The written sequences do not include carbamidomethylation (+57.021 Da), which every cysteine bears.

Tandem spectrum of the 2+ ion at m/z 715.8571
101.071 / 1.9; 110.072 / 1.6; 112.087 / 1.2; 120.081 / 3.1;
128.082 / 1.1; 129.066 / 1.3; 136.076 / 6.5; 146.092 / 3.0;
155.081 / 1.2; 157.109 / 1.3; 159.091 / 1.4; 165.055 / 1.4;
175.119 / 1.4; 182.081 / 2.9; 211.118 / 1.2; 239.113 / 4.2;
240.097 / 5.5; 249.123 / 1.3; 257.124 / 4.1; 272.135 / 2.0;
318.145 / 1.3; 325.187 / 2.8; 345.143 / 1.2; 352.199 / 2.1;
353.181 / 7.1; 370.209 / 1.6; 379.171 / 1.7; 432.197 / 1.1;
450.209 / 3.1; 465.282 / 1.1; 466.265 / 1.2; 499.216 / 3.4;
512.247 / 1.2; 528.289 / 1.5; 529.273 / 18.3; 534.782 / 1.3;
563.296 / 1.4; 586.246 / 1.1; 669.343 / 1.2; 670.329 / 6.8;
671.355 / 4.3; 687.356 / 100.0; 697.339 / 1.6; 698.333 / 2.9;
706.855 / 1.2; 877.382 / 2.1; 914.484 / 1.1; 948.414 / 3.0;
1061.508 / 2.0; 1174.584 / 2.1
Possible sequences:
#1 QQIIAGPHSPGYY: high
Modified residues: none
Precursor mass error: +0.4 ppm
Share of listed intensity explained: 27%
Bonds covered: 8 of 12
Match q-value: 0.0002
Protein: Zinc metalloprotease (CCNA_03619, A0A0H3CCN8)
Position in protein: 659-671
Species: Caulobacter vibrioides
Neutral mass: 1429.700 Da
Peptide ends: one end was not made by the enzyme
Residues whose order the peaks leave open: G6-H8, P10-G11
Peaks accounted for:
mz,ion
182.081,y1
345.143,y2
499.216,y4
586.246,y5
877.382,y8
948.414,y9
1061.508,y10
1174.584,y11
257.124,b2
370.209,b3
239.113,b2-H2O
240.097,b2-NH3
352.199,b3-H2O
353.181,b3-NH3
465.282,b4-H2O
466.265,b4-NH3
914.484,b9-H2O
534.782,b11-H2O++
101.071,a1
706.855,prec-H2O++
318.145,int(PGY)
379.171,int(GPHS)
110.072,H immonium
136.076,Y immonium

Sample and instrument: The sample was taken from Caulobacter vibrioides. The sample: strain: NA1000 derivative; material: cells; extract: anti-FLAG co-immunoprecipitation after formaldehyde crosslinking. The digesting enzyme was trypsin. The fragmentation method was HCD, and the measurements were made on Q Exactive Plus.